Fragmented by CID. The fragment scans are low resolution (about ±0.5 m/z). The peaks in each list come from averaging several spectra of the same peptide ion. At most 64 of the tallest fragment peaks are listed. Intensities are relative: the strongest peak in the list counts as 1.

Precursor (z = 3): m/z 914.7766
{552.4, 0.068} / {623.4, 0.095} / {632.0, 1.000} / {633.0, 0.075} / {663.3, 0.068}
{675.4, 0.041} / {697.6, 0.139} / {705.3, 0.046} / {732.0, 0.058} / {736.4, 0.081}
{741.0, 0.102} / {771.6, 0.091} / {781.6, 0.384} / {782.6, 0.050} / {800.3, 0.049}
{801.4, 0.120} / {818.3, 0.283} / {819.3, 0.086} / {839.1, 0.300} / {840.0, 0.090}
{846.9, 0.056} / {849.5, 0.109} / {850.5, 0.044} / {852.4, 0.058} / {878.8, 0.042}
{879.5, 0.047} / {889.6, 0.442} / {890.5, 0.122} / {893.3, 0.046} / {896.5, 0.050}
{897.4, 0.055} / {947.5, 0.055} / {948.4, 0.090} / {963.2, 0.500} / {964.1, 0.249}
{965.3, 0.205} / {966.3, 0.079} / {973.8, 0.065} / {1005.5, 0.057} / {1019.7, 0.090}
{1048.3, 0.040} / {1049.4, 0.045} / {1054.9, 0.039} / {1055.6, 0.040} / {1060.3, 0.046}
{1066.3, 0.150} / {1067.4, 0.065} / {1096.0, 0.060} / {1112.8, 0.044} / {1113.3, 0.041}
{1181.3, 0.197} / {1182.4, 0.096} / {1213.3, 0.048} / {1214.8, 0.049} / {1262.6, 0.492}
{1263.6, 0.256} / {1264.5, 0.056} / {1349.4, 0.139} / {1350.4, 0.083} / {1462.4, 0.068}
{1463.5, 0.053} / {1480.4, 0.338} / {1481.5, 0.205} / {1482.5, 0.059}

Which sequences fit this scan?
{"ENQFDALFTDPAMPC[+57.0215]GVILAEYLK": "99%"}

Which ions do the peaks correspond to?
623.4: y5+ | 632.0: y11++ | 675.4: b12++ | 697.6: y12++ | 705.3: b6+ | 736.4: y6+ | 741.0: b13++ | 781.6: y14++ | 800.3: b7-H2O+ | 818.3: b7+ | 819.3: b7+ iso1 | 839.1: y15++ | 849.5: y7+ | 850.5: y7+ iso1 | 889.6: y16++ | 948.4: y8+ | 963.2: y17++ | 1005.5: y9+ | 1019.7: y18++ | 1048.3: b9-H2O+ | 1049.4: b9-NH3+ | 1054.9: y19++ | 1066.3: b9+ | 1067.4: b9+ iso1 | 1096.0: b20++ | 1181.3: b10+ | 1182.4: b10+ iso1 | 1262.6: y11+ | 1263.6: y11+ iso1 | 1349.4: b12+ | 1350.4: b12+ iso1 | 1480.4: b13+ | 1481.5: b13+ iso1

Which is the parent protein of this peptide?
UDP-glucuronosyltransferase 1A6 (Ugt1a6, P08430), residues 140 to 163.

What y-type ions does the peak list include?
y5, y6, y7, y8, y9, y11, y12, y14, y15, y16, y17, y18 and y19.

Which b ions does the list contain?
b6, b7, b9, b10, b12, b13 and b20.

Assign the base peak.
The ion y11++ gives the peak at m/z 632.0; it corresponds to the last 11 residues (PCGVILAEYLK), charge 2+.